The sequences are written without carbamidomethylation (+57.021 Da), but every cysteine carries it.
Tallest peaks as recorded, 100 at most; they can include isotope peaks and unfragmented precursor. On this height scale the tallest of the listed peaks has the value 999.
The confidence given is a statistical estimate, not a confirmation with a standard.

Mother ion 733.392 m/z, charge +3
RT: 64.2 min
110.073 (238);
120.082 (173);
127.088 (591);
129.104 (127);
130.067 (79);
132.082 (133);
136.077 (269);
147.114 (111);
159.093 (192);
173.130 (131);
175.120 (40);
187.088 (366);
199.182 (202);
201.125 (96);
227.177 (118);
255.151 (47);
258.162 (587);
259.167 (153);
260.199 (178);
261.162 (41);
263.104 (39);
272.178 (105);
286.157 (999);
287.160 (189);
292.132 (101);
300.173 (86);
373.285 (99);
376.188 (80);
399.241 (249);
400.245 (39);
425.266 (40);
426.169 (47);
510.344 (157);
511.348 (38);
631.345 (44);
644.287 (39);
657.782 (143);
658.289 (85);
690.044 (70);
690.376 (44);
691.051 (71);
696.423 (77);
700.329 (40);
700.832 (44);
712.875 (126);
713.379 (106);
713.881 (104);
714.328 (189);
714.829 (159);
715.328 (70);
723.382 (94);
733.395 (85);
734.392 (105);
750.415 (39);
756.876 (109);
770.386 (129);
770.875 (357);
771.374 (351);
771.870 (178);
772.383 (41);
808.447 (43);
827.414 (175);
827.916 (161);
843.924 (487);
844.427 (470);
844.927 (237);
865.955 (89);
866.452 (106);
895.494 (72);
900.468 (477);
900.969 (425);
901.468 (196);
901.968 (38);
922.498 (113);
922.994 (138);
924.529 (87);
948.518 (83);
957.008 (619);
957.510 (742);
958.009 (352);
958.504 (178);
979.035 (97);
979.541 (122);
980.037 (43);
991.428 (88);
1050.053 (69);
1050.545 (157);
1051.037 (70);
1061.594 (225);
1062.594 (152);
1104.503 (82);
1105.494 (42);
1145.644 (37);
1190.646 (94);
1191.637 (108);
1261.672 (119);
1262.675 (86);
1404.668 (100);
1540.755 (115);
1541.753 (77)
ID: VWLLFDYAEHDLWHIIK
Posterior probability: 99%
Bonds covered: 15 of 16
Fragment assignments: 110.073 -> Imm-H, 120.082 -> Imm-F, 129.104 -> y1-H2O, 136.077 -> Imm-Y, 147.114 -> y1, 159.093 -> Imm-W, 199.182 -> int(LL-CO), 227.177 -> int(LL), 258.162 -> a2, 259.167 -> a2 13C, 260.199 -> y2, 261.162 -> int(LF), 263.104 -> int(FD), 272.178 -> int(WL-CO), 286.157 -> b2, 287.160 -> b2 13C, 300.173 -> int(WL), 373.285 -> y3, 376.188 -> int(LFD), 399.241 -> b3, 400.245 -> b3 13C, 426.169 -> int(FDY), 510.344 -> y4, 511.348 -> y4 13C, 631.345 -> y10^2+, 696.423 -> y5, 712.875 -> y11^2+, 713.379 -> y11^2+ 13C, 713.881 -> y11^2+ 13C2, 733.395 -> precursor^3+, 770.386 -> y12^2+, 843.924 -> y13^2+, 844.427 -> y13^2+ 13C, 844.927 -> y13^2+ 13C2, 900.468 -> y14^2+, 900.969 -> y14^2+ 13C, 901.468 -> y14^2+ 13C2, 901.968 -> y14^2+ 13C3, 924.529 -> y7, 957.008 -> y15^2+, 957.510 -> y15^2+ 13C, 958.009 -> y15^2+ 13C2, 958.504 -> y15^2+ 13C3, 1050.053 -> y16^2+, 1061.594 -> y8, 1062.594 -> y8 13C, 1190.646 -> y9, 1261.672 -> y10, 1262.675 -> y10 13C

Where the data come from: Sample origin: Homo sapiens. The proteins were cleaved with trypsin. Method used for fragmentation: HCD.